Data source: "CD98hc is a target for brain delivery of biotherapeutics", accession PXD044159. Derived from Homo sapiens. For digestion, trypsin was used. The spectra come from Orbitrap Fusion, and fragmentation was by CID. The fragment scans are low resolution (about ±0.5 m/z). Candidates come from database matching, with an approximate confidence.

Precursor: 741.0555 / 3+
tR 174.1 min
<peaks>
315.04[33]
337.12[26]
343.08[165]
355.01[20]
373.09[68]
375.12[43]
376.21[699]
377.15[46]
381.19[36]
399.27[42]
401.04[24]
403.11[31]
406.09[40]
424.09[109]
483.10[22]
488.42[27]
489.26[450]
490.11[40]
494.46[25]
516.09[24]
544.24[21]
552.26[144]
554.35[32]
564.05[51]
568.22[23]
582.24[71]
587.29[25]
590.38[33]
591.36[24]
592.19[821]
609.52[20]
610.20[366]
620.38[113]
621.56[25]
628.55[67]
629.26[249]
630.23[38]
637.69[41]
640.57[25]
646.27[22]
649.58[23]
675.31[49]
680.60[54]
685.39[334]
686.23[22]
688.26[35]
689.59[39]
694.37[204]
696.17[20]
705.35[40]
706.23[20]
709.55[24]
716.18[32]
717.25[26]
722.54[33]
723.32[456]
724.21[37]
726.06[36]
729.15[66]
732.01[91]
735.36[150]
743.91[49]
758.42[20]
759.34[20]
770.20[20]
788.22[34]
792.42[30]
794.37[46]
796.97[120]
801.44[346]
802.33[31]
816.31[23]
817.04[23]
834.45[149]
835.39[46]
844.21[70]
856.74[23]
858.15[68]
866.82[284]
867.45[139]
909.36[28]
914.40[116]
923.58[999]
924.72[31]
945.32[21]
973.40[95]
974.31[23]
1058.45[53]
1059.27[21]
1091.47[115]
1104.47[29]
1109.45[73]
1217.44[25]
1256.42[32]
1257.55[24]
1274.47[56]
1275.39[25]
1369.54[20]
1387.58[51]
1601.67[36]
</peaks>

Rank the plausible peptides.
  DAEEAISQTIDTIVDMIK(tmt) 99%

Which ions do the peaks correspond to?
376.21 = y1, 489.26 = y2, 620.38 = y3, 735.36 = y4, 834.45 = y5, 796.97 = y12++, 516.09 = b5, 629.26 = b6, 716.18 = b7, 945.32 = b9, 1058.45 = b10, 587.29 = b11++, 1274.47 = b12, 1387.58 = b13, 694.37 = b13++, 1601.67 = b15, 801.44 = b15++, 866.82 = b16++, 923.58 = b17++, 1369.54 = b13-H2O, 685.39 = b13-H2O++, 914.40 = b17-H2O++, 377.15 = y1 isotope, 490.11 = y2 isotope, 621.56 = y3 isotope, 630.23 = b6 isotope, 835.39 = y5 isotope, 1059.27 = b10 isotope, 1275.39 = b12 isotope